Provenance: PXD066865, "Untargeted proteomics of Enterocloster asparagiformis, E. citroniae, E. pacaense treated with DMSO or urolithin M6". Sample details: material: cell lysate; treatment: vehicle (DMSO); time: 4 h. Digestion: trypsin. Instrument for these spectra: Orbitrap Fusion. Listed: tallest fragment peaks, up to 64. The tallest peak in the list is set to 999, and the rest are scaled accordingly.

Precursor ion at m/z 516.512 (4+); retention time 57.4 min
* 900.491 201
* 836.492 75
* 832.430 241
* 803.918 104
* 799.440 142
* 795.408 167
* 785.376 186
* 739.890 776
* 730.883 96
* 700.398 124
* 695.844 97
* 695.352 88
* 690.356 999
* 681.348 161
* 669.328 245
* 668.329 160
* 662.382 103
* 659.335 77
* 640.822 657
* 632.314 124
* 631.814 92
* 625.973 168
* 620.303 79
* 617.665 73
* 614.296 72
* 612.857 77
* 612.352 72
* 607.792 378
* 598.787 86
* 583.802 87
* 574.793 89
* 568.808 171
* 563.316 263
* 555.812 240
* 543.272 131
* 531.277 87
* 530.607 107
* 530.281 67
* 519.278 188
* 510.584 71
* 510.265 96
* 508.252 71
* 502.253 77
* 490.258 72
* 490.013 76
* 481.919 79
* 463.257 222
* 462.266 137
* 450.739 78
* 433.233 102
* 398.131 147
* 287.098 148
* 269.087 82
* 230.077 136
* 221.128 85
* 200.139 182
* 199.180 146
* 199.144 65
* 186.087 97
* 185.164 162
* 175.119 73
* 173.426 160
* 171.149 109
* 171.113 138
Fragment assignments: 175.12 y1, 462.27 y4, 563.32 y5, 662.38 y6, 799.44 y7, 900.49 y8, 519.28 y9^2, 583.80 y10^2, 640.82 y11^2, 690.36 y12^2, 739.89 y13^2, 803.92 y14^2, 832.43 y15^2, 502.25 y18^4, 171.11 b2, 574.79 y10-18^2, 631.81 y11-18^2, 632.31 y11-17^2, 681.35 y12-18^2, 730.88 y13-18^2, 795.41 y14-17^2, 171.15 int(VV-28), 186.09 int(GQ), 199.14 int(VV), 230.08 int(DN), 287.10 int(DNG)
Match: GIDNGQVVNEHTHVTSISR (prob. 99%)
PTMs: none
Elemental formula: C85H139N29O31
Explained intensity: 54%
Bond coverage: 15 of 18
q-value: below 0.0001
From protein: Mannitol dehydrogenase domain protein (CLOSTASPAR_06706, C0DBP9)
Protein's organism: [Clostridium] asparagiforme
Precursor neutral mass: 2062.019 Da
Order not fixed by the main ion series: D3-N4, S16-S18